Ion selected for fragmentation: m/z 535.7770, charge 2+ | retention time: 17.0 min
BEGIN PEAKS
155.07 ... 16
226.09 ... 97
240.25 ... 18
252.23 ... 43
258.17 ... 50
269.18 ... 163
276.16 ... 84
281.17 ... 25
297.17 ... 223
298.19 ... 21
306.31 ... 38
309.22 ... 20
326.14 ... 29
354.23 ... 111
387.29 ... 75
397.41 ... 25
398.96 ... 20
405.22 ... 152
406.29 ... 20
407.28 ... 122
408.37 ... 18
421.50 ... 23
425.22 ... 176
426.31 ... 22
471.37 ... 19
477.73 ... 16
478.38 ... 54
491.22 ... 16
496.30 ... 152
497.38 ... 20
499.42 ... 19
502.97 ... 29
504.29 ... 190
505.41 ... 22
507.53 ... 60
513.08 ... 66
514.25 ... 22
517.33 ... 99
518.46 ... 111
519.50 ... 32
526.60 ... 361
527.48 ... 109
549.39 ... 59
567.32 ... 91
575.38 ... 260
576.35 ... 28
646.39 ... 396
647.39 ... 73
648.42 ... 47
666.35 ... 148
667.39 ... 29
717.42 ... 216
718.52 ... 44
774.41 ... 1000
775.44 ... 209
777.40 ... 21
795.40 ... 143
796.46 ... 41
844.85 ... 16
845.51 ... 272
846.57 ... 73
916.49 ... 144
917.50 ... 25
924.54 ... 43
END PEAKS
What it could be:
* GPAAGAAAVEEK (confidence 0.99)
Molecular formula: C45H75N13O17; Bonds covered: 10 of 11; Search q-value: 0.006; Source protein: Large ribosomal subunit protein bL12 (rplL, Q8A468); Species: Bacteroides thetaiotaomicron; Neutral mass: 1069.539 Da; Cleavage: one end was not made by the enzyme
Fragment assignments:
774.41: y(8)
646.39: y(6)
526.60: prec-H2O++
845.51: y(9)
575.38: y(5)
297.17: b(4)
717.42: y(7)
775.44: y(8) 13C
504.29: y(4)
425.22: b(6)
269.18: a(4)
405.22: y(3)
496.30: b(7)
666.35: b(9)
916.49: y(10)
795.40: b(10)
407.28: b(6)-H2O
354.23: b(5)
226.09: b(3)
567.32: b(8)
276.16: y(2)
387.29: y(3)-H2O
647.39: y(6) 13C
846.57: y(9) 13C
549.39: b(8)-H2O
478.38: b(7)-H2O
258.17: y(2)-H2O
718.52: y(7) 13C
924.54: b(11)
796.46: b(10) 13C
667.39: b(9) 13C
326.14: a(5)
576.35: y(5) 13C
917.50: y(10) 13C
505.41: y(4) 13C
426.31: b(6) 13C
777.40: b(10)-H2O
497.38: b(7) 13C
406.29: y(3) 13C
408.37: b(6)-H2O 13C
155.07: b(2)

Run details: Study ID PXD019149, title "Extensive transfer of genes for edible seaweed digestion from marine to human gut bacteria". Organism: Bacteroides thetaiotaomicron. The sample: strain: 3731. The digest was prepared with trypsin. Peptides were fragmented with CID and the spectra were recorded on LTQ Orbitrap Classic. Fragments were measured at unit resolution, so match them within 0.5 m/z.